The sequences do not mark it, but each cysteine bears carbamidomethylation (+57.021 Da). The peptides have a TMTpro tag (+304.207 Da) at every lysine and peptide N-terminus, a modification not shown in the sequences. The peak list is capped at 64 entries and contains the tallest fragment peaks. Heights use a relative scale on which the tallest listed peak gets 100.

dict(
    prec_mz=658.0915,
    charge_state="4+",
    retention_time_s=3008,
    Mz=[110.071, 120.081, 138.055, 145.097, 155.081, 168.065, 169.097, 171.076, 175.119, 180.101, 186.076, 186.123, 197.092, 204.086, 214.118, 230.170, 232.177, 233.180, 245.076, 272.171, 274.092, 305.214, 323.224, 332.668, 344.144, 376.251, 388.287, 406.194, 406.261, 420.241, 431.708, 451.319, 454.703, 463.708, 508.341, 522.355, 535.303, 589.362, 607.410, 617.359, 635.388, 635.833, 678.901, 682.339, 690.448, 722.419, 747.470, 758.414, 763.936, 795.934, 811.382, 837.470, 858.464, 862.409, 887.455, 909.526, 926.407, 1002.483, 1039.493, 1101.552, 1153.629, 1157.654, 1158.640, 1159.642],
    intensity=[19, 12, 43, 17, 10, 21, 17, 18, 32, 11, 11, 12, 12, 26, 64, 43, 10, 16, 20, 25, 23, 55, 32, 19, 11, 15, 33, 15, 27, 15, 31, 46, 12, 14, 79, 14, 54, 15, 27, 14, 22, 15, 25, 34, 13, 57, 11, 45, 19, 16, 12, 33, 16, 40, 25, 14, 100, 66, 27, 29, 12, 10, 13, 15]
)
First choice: TEM(+15.99)EDLM(+15.99)SSKDDVGK
Estimated confidence: confident, 99%
Modified residues: oxidation on M3 and oxidation on M7
Theoretical neutral mass: 2628.3444 Da
Error: -2.9 ppm
Share of listed intensity explained: 41%
Bonds covered: 13 of 14
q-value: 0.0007
From protein: Myosin-9 (MYH9, P35579)
Protein positions: 1504-1518
Identified fragments:
b_5 926.407
y_2 508.341
y_8^2 722.419
whole tag 305.214
b_2 535.303
y_1 451.319
b_5-64 862.409
b_3 682.339
y_5 837.470
b_6 1039.493
y_3 607.410
b_1 406.261
y_7^2 678.901
y_6^2 635.388
y_9-64^2 763.936
y_9^2 795.934
b_4 811.382

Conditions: Taxonomy: Homo sapiens. Cleavage enzyme: trypsin. Data were collected with HCD fragmentation on Orbitrap Exploris 480.